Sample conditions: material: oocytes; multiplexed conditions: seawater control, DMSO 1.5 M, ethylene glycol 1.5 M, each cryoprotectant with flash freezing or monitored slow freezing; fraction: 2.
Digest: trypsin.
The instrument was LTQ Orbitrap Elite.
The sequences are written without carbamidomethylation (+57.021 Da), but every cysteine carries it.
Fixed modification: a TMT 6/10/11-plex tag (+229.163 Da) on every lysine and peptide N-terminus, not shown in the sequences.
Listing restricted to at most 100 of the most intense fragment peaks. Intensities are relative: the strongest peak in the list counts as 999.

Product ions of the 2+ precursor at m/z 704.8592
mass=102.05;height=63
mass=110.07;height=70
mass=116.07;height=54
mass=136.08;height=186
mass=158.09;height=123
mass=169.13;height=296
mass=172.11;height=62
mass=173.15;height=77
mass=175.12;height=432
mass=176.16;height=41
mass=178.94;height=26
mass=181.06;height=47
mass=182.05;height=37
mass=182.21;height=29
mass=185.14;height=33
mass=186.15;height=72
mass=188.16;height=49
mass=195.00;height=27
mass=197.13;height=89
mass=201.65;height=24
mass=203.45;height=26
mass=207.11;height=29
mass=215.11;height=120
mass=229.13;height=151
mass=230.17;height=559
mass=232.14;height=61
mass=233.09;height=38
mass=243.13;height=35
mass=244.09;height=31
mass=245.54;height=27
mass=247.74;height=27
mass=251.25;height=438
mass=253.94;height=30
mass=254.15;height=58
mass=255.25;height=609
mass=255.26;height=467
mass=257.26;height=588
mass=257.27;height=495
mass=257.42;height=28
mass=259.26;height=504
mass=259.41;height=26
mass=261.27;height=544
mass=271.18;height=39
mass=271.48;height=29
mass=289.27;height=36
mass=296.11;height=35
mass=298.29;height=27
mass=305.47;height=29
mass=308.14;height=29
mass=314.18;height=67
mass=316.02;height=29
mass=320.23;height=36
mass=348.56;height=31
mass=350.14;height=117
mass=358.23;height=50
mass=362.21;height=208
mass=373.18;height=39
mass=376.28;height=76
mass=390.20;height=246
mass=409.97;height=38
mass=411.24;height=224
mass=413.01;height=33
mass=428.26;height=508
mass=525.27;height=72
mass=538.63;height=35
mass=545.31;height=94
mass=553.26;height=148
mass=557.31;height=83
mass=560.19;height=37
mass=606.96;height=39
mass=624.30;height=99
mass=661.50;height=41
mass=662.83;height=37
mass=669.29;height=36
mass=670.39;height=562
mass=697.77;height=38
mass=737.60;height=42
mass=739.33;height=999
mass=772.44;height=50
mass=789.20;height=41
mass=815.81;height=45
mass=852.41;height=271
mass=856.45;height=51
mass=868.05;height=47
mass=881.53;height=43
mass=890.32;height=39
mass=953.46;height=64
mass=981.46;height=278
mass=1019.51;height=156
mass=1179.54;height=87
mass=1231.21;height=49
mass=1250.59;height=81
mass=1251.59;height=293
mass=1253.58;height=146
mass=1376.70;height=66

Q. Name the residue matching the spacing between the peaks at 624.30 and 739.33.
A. Observed 115.03, residue mass 115.03, matched to aspartate (D).

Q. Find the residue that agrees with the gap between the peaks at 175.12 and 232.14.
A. The separation is 57.02, consistent with glycine (G) at residue mass 57.02.

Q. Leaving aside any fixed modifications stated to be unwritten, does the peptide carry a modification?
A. Nope.

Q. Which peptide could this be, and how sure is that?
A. CYADLEPVGR
Assignment confidence: high, 99%

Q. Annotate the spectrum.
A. b4 = 739.33 | y6 = 670.39 | cleaved tag = 230.17 | y4 = 428.26 | y1 = 175.12 | b6 = 981.46 | b5 = 852.41 | b1 = 390.20 | y4-NH3 = 411.24 | a1 = 362.21 | Y immonium = 136.08 | y9 = 1019.51 | b2 = 553.26 | y1-NH3 = 158.09 | y2-NH3 = 215.11 | internal YAD = 350.14 | b3 = 624.30 | y5 = 557.31 | a2 = 525.27 | y3-NH3 = 314.18 | a6 = 953.46 | E immonium = 102.05 | y2 = 232.14 | internal PVG = 254.15 | y8 = 856.45

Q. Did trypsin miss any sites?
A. No missed cleavages.

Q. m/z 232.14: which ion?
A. The identity of the m/z 232.14 peak is y2: the last 2 residues (GR), charge 1+.

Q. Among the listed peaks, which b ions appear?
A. b1, b2, b3, b4, b5 and b6.

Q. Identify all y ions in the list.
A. y1, y2, y4, y5, y6, y8 and y9.